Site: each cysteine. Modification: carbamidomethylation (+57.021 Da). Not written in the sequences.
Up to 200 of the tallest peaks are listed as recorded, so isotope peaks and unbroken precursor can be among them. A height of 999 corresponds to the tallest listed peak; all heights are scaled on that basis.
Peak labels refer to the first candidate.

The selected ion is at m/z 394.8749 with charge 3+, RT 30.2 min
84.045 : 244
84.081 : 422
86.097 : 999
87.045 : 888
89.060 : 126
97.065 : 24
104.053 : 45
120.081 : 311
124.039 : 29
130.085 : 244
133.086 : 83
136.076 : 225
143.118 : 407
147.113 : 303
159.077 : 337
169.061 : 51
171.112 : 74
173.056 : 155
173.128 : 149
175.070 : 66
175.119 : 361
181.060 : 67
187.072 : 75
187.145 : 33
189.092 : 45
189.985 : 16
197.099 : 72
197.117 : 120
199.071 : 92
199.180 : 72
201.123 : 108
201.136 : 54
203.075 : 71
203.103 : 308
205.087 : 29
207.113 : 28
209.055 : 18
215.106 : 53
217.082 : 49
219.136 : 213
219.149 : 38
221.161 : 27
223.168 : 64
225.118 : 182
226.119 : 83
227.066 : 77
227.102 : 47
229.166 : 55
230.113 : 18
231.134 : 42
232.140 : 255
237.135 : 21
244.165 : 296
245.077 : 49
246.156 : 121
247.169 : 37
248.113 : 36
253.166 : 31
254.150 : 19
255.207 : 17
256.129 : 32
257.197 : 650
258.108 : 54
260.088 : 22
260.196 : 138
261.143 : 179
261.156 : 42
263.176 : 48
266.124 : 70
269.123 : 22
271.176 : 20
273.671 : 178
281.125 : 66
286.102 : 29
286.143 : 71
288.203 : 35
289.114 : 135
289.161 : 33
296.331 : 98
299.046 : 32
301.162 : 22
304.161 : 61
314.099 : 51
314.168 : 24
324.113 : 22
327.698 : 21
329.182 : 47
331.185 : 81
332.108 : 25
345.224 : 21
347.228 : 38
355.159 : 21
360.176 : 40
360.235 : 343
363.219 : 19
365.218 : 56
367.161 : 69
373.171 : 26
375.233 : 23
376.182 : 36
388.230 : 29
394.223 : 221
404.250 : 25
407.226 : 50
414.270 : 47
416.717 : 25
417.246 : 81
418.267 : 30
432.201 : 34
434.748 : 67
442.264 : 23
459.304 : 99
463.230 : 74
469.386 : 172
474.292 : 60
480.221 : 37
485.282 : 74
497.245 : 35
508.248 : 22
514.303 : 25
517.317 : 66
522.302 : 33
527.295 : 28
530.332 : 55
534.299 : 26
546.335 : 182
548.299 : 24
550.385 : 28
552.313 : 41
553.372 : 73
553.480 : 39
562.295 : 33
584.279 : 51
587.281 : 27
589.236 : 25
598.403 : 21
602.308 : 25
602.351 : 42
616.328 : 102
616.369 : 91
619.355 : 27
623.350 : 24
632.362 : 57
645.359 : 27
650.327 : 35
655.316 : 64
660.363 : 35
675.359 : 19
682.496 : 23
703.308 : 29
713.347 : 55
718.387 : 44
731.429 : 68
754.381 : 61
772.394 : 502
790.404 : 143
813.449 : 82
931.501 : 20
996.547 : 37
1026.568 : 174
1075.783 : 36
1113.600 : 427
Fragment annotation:
* 86.097 = immonium L/I
* 84.081 = immonium K-NH3
* 159.077 = a2
* 147.113 = y1
* 130.085 = y1-NH3
* 260.196 = y2
* 201.123 = y4-NH3++
* 187.072 = b2
* 731.429 = y7
* 434.748 = y8++
* 632.362 = y6
* 169.061 = b2-H2O
* 347.228 = y3
* 996.547 = y10
* 418.267 = y4
* 534.299 = y11++
Best match: DAGAHVDVASIK
Estimated probability: 0.99
Molecular formula: C50H83N15O18 | Error: -1.0 ppm | Bonds covered: 9 of 11 | Protein: DJ-1/PfpI domain-containing protein (LOC112288629, A9RPR5) | Position in protein: 44-55 | Observed mass: 1181.603 Da | Residues whose order the peaks leave open: G3-A4, D7-V8
Probable second peptide in the scan: ASGRPADILER, 3+, precursor 395.55. Ions: y1 175.119, y2 304.161, y3 417.246, y4 530.332, y5 645.359, b7 655.316, y7 813.449, y9 1026.568, y10 1113.600

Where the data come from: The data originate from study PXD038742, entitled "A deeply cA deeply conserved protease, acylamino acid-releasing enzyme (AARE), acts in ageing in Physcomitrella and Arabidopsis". Protonema extracts; anti-GFP (GFP-Trap) immunoprecipitation of Citrine-tagged AARE; SDS-PAGE band excision or on-bead trypsin digestion, C18 StageTips; nanoLC-MS/MS on Orbitrap Q Exactive Plus; Mascot and MaxQuant label-free quantification. Recorded for this sample: organism: Physcomitrella patens. The enzyme used for digestion was trypsin.